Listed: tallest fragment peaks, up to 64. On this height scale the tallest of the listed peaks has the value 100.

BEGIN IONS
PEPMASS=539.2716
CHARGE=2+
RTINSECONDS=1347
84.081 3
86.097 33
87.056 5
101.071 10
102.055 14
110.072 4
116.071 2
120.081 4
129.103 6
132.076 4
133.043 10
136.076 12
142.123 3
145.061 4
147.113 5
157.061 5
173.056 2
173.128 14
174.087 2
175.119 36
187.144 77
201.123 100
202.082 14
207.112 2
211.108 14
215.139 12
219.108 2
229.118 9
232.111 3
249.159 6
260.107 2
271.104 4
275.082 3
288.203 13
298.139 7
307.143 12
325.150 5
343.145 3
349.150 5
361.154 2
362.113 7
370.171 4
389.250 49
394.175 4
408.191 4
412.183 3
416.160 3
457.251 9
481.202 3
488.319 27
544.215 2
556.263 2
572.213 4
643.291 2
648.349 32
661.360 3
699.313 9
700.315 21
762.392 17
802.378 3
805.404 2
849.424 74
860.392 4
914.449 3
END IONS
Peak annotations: 175.12 = y1 +R | 288.20 = y2 +I | 389.25 = y3 +T | 488.32 = y4 +V | 648.35 = y5 +C[Carbamidomethyl] | 762.39 = y6 +N | 849.42 = y7 +S | 229.12 = b2 +EV | 211.11 = b2-H2O | 298.14 = b3-H2O | 412.18 = b4-H2O | 572.21 = b5-H2O | 102.06 = a1 | 201.12 = a2 | 174.09 = internal-SN-CO | 187.14 = internal-TI-CO | 202.08 = internal-SN | 215.14 = internal-TI | 232.11 = internal-C[Carbamidomethyl]V-CO | 260.11 = internal-C[Carbamidomethyl]V | 275.08 = internal-NC[Carbamidomethyl] | 343.15 = internal-C[Carbamidomethyl]VT-H2O | 361.15 = internal-C[Carbamidomethyl]VT | 362.11 = internal-SNC[Carbamidomethyl] | 86.10 = imm L/I | 87.06 = imm N | 133.04 = imm C(cam)
Best candidate: EVSNC[Carbamidomethyl]VTIR
ID confidence: 99%
PTMs: carbamidomethylation on C5 | Calculated mass: 1076.5284 Da | Precursor mass error: +0.2 ppm | Neutral mass: 1076.529 Da | Order not shown by the fragments: E1-V2

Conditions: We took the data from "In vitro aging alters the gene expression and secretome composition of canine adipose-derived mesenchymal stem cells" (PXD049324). Source organism: Canis lupus familiaris. Sample conditions: strain: adipose-derived mesenchymal stem cells; material: secretome (conditioned culture medium); health: healthy donor; medium: serum-free DMEM low glucose, 48 h; extract: TCA/deoxycholate protein precipitation, trypsin digest. The digest was prepared with trypsin. MS instrument: Q Exactive Plus.